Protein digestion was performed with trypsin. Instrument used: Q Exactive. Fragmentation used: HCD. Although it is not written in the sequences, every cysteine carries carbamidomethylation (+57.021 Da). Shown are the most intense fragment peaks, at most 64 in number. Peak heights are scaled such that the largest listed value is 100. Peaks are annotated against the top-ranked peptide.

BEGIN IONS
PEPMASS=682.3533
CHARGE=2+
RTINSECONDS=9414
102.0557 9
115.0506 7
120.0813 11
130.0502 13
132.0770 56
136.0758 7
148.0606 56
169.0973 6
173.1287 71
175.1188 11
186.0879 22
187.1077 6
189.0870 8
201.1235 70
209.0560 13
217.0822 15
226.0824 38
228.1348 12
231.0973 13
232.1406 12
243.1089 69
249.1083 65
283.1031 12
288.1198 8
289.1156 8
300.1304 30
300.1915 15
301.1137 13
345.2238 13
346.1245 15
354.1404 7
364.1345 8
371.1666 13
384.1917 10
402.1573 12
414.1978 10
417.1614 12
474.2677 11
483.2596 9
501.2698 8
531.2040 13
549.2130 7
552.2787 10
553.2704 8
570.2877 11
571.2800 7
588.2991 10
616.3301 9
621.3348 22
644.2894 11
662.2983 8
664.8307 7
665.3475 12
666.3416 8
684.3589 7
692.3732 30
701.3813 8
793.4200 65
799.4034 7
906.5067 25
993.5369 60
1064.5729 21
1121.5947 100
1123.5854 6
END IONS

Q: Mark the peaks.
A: 175.1188 = y1 | 232.1406 = y2 | 345.2238 = y3 | 474.2677 = y4 | 621.3348 = y5 | 692.3732 = y6 | 793.4200 = y7 | 906.5067 = y8 | 993.5369 = y9 | 1064.5729 = y10 | 1121.5947 = y11 | 243.1089 = b2 | 300.1304 = b3 | 371.1666 = b4 | 571.2800 = b6 | 616.3301 = y12-H2O^2 | 226.0824 = b2-NH3 | 283.1031 = b3-NH3 | 354.1404 = b4-NH3 | 553.2704 = b6-H2O | 173.1287 = int SL-CO | 186.0879 = int QG | 201.1235 = int SL | 102.0557 = Imm-E | 120.0813 = Imm-F

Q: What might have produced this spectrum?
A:
#1 NQGASLTAFELGR	0.99